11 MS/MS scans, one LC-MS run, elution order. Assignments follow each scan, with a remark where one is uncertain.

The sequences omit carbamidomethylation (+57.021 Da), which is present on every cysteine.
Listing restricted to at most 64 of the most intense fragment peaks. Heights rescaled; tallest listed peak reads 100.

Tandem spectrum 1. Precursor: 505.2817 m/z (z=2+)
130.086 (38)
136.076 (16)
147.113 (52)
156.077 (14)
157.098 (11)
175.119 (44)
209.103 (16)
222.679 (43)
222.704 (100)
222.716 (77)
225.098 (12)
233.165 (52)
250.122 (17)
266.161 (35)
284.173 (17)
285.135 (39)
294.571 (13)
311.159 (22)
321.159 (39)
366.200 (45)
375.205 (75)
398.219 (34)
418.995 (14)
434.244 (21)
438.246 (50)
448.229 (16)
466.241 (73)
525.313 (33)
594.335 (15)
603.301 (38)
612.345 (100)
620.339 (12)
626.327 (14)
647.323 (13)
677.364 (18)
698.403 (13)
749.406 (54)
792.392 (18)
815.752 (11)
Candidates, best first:
1. LFHSGLAHK | 85%
2. another sequence or form | 15%
Mods: none | Taxon: Cajanus cajan | Stretches of unproven order: L1-F2, G5-A7
Assignments:
- 130.086: y1-NH3
- 147.113: y1
- 233.165: a2
- 266.161: y2-H2O
- 284.173: y2
- 366.200: y7-H2O(2+)
- 375.205: y7(2+)
- 398.219: b3
- 525.313: y5
- 594.335: y6-H2O
- 612.345: y6
- 749.406: y7

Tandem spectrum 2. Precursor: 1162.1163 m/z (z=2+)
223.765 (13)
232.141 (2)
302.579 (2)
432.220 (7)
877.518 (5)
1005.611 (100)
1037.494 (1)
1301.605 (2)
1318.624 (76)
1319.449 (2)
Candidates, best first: not identified

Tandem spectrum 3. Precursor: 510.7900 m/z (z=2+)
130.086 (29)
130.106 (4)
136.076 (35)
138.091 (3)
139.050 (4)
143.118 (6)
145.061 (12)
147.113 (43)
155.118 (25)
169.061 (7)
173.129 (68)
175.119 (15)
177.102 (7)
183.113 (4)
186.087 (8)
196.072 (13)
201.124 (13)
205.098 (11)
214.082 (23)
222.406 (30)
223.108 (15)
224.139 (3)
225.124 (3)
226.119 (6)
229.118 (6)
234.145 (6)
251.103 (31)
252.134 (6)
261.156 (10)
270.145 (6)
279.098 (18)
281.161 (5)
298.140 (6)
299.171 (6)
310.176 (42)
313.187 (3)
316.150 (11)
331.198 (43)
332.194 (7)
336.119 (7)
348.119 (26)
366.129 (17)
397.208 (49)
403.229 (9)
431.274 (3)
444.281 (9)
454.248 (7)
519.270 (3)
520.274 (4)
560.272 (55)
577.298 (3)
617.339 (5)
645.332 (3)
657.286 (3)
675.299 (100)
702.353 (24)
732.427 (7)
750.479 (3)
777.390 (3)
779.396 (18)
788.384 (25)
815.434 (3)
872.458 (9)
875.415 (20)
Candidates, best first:
1. LKGYDIPSK | 85%
2. another sequence or form | 15%
Mods: none | Taxon: Cajanus cajan | Stretches of unproven order: G3-D5
Assignments:
- 130.086: y1-NH3
- 136.076: imm Y
- 147.113: y1
- 234.145: y2
- 313.187: y3-H2O
- 331.198: y3
- 336.119: int. GYD
- 444.281: y4
- 454.248: y8(2+)
- 560.272: b5-NH3
- 577.298: b5
- 779.396: y7
Likely also present: FGLGNQAANK [z=2] - b2 205.098, y2 261.156, y3 332.194, y4 403.229, y6 645.332, y7 702.353, y8 815.434, y9 872.458

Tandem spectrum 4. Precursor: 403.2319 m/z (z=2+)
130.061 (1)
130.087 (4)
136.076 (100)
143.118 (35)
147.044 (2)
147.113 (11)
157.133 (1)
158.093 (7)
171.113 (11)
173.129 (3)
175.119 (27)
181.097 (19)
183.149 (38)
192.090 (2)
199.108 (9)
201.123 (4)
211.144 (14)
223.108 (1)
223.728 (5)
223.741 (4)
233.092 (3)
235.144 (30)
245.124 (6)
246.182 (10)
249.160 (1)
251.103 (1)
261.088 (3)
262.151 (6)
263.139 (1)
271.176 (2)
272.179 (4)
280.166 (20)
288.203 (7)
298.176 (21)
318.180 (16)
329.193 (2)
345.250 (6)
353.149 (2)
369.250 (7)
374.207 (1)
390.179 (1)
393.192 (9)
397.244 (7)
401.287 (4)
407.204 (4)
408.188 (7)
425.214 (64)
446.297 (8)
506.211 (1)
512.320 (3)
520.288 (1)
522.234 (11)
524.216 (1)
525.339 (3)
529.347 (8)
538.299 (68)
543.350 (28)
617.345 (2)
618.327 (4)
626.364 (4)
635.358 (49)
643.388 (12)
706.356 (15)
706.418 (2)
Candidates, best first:
1. AVPLYSR | 90%
Mods: none | Taxon: Cajanus cajan | Stretches of unproven order: A1-V2
Assignments:
- 136.076: imm Y
- 143.118: a2
- 158.093: y1-NH3
- 171.113: b2
- 175.119: y1
- 183.149: int. PL-CO
- 211.144: int. PL
- 223.108: int. YS-CO
- 233.092: int. YS-H2O
- 245.124: y2-NH3
- 251.103: int. YS
- 262.151: y2
- 318.180: y5(2+)
- 374.207: int. PLY
- 407.204: y3-H2O
- 408.188: y3-NH3
- 425.214: y3
- 520.288: y4-H2O
- 538.299: y4
- 617.345: y5-H2O
- 618.327: y5-NH3
- 635.358: y5

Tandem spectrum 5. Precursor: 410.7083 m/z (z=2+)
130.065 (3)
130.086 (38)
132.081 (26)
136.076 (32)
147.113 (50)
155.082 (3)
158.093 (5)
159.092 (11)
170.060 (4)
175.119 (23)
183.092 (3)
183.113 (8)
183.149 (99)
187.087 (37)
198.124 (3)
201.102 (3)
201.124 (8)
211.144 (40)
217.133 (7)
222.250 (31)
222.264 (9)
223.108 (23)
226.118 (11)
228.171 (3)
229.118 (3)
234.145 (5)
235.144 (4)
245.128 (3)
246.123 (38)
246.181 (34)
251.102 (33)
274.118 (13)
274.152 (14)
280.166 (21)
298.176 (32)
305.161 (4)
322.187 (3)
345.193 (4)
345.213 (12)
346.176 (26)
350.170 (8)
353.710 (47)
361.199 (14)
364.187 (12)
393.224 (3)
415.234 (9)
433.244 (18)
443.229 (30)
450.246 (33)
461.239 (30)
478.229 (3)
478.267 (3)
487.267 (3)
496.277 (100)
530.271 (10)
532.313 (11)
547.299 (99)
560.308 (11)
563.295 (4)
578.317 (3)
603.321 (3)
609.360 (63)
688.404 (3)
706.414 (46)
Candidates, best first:
1. SWPGAFR | 85%
2. another sequence or form | 15%
Mods: none | Taxon: Cajanus cajan | Stretches of unproven order: S1-W2
Assignments:
- 158.093: y1-NH3
- 159.092: imm W
- 175.119: y1
- 246.123: a2
- 274.118: b2
- 274.152: y5(2+)
- 305.161: y2-NH3
- 322.187: y2
- 393.224: y3
- 450.246: y4
- 530.271: y5-NH3
- 547.299: y5

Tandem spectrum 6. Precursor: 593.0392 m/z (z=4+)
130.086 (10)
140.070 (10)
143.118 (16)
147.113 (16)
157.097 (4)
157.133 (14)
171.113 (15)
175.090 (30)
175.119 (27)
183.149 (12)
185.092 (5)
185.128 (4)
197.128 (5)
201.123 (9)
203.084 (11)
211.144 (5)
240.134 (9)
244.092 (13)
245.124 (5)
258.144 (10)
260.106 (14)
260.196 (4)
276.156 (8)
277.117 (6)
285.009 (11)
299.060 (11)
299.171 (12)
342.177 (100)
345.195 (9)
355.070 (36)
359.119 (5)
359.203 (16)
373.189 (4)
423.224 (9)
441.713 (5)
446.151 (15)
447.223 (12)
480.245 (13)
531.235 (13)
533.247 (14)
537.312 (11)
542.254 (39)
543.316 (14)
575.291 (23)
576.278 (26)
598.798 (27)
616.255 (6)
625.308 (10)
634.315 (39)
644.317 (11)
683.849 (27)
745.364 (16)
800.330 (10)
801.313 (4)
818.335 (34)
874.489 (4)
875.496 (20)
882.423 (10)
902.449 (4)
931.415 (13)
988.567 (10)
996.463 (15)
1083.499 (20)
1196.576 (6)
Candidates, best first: unidentified

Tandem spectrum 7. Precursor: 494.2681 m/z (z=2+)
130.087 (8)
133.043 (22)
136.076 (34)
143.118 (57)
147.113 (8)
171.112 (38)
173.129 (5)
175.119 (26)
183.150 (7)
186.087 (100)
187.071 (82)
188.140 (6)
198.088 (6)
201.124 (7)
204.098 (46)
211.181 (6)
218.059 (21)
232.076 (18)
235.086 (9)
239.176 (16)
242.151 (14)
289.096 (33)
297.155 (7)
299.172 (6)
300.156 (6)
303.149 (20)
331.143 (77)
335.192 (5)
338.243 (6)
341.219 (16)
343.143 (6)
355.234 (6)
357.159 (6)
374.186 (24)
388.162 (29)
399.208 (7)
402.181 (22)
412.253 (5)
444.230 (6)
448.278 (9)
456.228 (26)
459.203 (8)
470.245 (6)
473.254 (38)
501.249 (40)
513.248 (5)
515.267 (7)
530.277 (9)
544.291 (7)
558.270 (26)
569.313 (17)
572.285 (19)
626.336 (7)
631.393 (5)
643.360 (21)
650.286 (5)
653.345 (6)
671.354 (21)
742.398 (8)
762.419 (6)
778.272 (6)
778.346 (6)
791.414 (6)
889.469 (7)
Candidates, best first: no reliable match

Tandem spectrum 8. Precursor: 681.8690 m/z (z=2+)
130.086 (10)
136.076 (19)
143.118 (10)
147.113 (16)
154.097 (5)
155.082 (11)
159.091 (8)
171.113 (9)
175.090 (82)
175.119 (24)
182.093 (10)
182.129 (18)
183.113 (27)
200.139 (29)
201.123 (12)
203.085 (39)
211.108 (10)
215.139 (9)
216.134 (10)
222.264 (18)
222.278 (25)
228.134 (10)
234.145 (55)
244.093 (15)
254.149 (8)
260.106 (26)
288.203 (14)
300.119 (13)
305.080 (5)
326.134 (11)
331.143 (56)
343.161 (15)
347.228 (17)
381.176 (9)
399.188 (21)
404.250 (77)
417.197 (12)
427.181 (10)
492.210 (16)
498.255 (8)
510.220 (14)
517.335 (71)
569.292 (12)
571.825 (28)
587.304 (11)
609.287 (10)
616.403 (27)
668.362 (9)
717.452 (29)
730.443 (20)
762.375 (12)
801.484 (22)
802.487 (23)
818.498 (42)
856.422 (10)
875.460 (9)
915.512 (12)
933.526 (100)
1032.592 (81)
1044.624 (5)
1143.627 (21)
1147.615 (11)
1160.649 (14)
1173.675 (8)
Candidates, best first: not identified

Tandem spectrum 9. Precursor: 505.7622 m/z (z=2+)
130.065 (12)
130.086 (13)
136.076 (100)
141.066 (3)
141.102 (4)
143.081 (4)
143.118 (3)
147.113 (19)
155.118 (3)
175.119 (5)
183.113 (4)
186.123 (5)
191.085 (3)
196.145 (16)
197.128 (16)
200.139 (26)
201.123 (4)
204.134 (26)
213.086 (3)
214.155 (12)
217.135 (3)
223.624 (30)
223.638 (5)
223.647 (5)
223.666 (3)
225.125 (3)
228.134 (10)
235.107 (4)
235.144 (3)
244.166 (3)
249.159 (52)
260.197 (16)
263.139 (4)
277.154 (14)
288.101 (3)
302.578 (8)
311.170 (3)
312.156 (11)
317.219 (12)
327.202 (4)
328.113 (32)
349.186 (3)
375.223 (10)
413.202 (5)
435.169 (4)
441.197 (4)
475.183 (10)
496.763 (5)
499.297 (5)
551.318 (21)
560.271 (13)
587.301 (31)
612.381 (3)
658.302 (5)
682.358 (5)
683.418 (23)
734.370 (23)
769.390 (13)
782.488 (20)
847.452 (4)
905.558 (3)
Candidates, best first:
1. YLFPDDLK | 90%
Mods: none | Taxon: Cajanus cajan | Stretches of unproven order: P4-D5
Assignments:
- 130.086: y1-NH3
- 136.076: imm Y
- 147.113: y1
- 249.159: a2
- 260.197: y2
- 277.154: b2
- 328.113: int. PDD
- 375.223: y3
- 441.197: int. PDDL
- 475.183: int. FPDD
- 587.301: y5
- 734.370: y6
- 847.452: y7

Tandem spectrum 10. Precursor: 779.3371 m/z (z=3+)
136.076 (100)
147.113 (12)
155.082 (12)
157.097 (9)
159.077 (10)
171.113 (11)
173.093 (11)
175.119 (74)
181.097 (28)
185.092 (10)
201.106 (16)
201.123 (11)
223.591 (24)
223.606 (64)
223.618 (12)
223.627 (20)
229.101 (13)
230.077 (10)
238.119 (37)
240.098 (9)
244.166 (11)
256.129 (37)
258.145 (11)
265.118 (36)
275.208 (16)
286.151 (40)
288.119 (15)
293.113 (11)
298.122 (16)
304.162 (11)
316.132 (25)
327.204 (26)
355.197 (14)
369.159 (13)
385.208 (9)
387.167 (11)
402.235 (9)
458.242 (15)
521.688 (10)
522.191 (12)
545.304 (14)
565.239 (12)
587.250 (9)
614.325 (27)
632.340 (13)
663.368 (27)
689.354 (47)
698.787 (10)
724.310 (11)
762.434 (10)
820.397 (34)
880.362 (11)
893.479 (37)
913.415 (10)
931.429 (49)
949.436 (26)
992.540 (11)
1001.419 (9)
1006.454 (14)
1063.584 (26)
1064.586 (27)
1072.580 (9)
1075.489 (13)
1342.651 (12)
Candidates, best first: unknown

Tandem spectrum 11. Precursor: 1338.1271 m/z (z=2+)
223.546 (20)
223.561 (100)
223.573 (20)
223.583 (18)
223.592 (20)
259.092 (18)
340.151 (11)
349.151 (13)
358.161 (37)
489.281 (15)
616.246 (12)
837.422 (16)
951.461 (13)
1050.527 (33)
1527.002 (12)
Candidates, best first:
1. FNKVNYANVSTNNYALDEIEEVE | 60%
2. another sequence or form | 40%
Assignments:
- 349.151: int. NYA
- 358.161: y3-H2O
- 489.281: b4
- 837.422: b7
- 951.461: b8
- 1050.527: b9

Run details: Material from Cajanus cajan was analysed. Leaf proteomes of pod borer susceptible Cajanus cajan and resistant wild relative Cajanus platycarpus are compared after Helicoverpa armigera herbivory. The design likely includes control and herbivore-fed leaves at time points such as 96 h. Sample conditions: material: leaf. Proteolytic enzyme: trypsin. Measurements were performed with Q Exactive HF as the instrument.